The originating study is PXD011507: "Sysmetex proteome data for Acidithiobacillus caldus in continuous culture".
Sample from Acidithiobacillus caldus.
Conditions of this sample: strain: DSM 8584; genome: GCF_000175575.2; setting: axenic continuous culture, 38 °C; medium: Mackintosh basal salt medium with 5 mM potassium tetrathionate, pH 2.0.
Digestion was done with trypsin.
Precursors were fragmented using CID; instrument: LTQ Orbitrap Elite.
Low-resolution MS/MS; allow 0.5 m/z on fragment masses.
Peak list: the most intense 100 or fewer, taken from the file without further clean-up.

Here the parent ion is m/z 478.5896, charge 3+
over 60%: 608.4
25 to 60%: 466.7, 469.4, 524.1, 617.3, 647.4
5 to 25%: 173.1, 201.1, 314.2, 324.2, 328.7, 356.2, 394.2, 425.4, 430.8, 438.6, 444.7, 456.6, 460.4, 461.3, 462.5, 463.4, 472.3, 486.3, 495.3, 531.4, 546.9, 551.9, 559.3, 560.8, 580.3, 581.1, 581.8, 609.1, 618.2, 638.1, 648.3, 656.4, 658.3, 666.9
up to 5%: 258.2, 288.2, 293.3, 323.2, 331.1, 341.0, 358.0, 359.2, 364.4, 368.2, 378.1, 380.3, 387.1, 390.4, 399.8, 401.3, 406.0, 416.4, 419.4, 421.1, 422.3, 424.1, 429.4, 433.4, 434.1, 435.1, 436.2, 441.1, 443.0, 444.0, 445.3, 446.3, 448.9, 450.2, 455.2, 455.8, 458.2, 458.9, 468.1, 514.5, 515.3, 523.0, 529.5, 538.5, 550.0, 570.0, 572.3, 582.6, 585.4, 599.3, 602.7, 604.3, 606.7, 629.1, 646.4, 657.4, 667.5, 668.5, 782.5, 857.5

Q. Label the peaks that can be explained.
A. 647.4 is y6; 438.6 is y8^2+; 617.3 is y11^2+; 201.1 is b2; 314.2 is b3; 559.3 is b5; 656.4 is b6; 328.7 is b6^2+; 394.2 is b7^2+; 524.1 is b10^2+; 551.9 is y10-H2O^2+; 608.4 is y11-H2O^2+; 173.1 is a2; 648.3 is y6 iso1; 657.4 is b6 iso1

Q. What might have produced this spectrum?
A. {"SLIMNPMTTGLQK": "99%"}

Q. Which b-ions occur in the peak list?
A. b2, b3, b5, b6, b7 and b10.

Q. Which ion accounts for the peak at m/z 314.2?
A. The identity of the m/z 314.2 peak is b3: the first 3 residues (SLI), charge 1+.

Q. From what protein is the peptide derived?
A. Thiosulfate oxidation carrier complex protein SoxZ (BAE27_09470, A0A1E7YLQ0), residues 25 to 37 (shared; other genes: 2).